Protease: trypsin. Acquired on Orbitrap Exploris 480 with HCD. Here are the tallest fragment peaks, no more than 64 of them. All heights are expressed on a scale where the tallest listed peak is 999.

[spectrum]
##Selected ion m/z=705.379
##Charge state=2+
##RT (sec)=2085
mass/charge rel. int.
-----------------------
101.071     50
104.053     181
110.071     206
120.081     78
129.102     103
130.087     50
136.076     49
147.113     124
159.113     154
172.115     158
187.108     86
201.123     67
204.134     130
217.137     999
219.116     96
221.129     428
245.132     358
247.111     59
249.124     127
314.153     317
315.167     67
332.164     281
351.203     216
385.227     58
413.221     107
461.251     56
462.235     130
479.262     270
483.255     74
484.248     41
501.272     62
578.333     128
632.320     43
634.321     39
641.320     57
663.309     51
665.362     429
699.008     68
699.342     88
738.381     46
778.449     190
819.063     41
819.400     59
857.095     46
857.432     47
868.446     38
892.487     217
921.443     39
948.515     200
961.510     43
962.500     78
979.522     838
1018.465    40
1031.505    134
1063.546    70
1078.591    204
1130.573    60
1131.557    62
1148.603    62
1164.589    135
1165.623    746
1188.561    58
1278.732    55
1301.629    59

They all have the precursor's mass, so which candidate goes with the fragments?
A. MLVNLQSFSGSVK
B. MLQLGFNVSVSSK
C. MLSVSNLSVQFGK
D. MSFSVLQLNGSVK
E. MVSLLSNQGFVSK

C, which is MLSVSNLSVQFGK.

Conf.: 0.99
Labelled peaks:
101.071 Q immonium
104.053 M immonium
120.081 F immonium
129.102 y1-H2O
130.087 y1-NH3
147.113 y1
187.108 y2-NH3
201.123 int. LS
204.134 y2
217.137 a2
245.132 b2
314.153 b3-H2O
315.167 int. SNL
332.164 b3
351.203 y3
413.221 b4-H2O
461.251 y4-H2O
462.235 y4-NH3
479.262 y4
578.333 y5
665.362 y6
778.449 y7
892.487 y8
961.510 y9-H2O
962.500 y9-NH3
979.522 y9
1078.591 y10
1148.603 y11-NH3
1165.623 y11
Likely interfering peptide: M[Oxidation]VTDPIADYLTR, charge 2, m/z 705.85; its peaks: b2 247.111, y6 738.381, y8 948.515, y9 1063.546, y10 1164.589